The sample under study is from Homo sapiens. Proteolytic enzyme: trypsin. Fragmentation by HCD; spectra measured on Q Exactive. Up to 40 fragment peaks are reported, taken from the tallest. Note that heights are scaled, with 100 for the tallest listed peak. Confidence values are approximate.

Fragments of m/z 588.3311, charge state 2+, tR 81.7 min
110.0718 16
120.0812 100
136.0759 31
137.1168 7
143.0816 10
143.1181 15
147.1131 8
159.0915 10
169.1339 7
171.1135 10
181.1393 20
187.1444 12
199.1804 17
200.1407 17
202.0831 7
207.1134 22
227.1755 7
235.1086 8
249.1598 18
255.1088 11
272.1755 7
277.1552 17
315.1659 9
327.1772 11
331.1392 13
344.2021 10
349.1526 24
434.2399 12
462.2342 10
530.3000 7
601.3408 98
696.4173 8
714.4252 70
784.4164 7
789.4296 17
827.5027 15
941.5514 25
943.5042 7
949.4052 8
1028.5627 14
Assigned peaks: y1 = 181.1393, y2 = 344.2021, y5 = 601.3408, y6 = 714.4252, y7 = 827.5027, y8 = 941.5514, b2 = 235.1086, b3 = 349.1526, b4 = 462.2342, y2-NH3 = 327.1772, y6-H2O = 696.4173, b3-H2O = 331.1392, a2 = 207.1134, a4 = 434.2399, int. LG-CO = 143.1181, int. LG = 171.1135, int. LL-CO = 199.1804, int. SN = 202.0831, int. LL = 227.1755, int. SNL = 315.1659, imm(F) = 120.0812, imm(Y) = 136.0759
Possible peptides: {"FSNLLGTVYR(+6.02)": "99%"}
Precursor mass error: +2.9 ppm | Backbone bonds with an ion: 6 of 9 | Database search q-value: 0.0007 | Source protein: Periodic tryptophan protein 2 homolog (PWP2, Q15269) | Location: 7-16 | Organism: Homo sapiens | Neutral mass: 1174.648 Da | Residues the ladder does not order: F1-S2, G6-V8